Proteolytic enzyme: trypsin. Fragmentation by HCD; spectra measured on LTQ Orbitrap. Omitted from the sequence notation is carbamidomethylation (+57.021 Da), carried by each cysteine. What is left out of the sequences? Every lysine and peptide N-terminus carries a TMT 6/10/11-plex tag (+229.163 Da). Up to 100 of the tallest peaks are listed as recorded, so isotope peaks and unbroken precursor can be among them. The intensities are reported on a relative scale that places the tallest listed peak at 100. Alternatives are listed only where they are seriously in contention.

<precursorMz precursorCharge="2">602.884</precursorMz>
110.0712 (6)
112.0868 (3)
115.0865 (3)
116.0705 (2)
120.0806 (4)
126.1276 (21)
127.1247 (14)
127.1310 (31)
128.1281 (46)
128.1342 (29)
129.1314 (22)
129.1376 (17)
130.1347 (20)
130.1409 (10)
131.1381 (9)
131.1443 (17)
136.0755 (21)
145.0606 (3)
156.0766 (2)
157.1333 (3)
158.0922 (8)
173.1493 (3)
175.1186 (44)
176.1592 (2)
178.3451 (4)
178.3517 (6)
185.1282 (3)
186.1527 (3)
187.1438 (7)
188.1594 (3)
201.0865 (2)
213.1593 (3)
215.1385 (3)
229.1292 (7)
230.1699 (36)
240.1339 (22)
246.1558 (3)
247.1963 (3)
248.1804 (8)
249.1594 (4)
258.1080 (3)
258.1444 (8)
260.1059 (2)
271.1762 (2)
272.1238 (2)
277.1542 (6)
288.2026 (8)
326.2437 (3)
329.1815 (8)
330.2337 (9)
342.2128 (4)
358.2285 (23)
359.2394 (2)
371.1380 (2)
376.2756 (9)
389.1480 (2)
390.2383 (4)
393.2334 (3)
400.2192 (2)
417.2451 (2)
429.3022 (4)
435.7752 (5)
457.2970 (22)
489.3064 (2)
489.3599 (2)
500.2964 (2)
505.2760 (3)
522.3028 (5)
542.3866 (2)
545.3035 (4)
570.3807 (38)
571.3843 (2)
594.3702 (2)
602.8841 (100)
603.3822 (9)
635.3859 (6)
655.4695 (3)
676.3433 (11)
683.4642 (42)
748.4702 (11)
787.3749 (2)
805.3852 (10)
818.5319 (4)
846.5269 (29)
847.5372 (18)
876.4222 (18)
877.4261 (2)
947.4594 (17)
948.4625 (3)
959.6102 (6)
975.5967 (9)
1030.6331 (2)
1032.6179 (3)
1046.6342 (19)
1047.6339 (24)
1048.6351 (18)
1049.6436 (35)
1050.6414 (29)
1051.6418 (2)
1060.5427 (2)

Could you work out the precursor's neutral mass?
1203.753 Da. Working: subtract the proton mass 1.00728 from the m/z, then multiply by 2.

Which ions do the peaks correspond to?
175.12 [y1 +R] | 246.16 [y2 +A] | 359.24 [y3 +L] | 522.30 [y4 +Y] | 635.39 [y5 +I] | 748.47 [y6 +L] | 358.23 [b1 +Q] | 457.30 [b2 +V] | 570.38 [b3 +L] | 683.46 [b4 +I] | 846.53 [b5 +Y] | 959.61 [b6 +L] | 158.09 [y1-NH3] | 229.13 [y2-NH3] | 342.21 [y3-NH3] | 505.28 [y4-NH3] | 330.23 [a1] | 429.30 [a2] | 542.39 [a3] | 655.47 [a4] | 818.53 [a5] | 594.37 [prec-NH3++] | 602.88 [prec++] | 157.13 [int(LA-CO)] | 185.13 [int(LA)] | 213.16 [int(VL)] | 249.16 [int(IY-CO)] | 277.15 [int(IY)] | 326.24 [int(VLI)] | 390.24 [int(LIY)] | 489.31 [int(VLIY)] | 112.09 [immonium R-NH3] | 136.08 [immonium Y] | 230.17 [tag ion] | 126.13 [reporter ion] | 127.12 [reporter ion] | 127.13 [reporter ion] | 128.13 [reporter ion] | 128.13 [reporter ion] | 129.13 [reporter ion] | 129.14 [reporter ion] | 130.13 [reporter ion] | 130.14 [reporter ion] | 131.14 [reporter ion] | 131.14 [reporter ion] | 571.38 [b3 isotope] | 603.38 [prec++ isotope] | 847.54 [b5 isotope]

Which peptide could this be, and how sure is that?
QVLIYLAR (confidence 0.99)

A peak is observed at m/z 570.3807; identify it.
Peak at m/z 570.3807, assigned b3: the first 3 residues (QVL), charge 1+.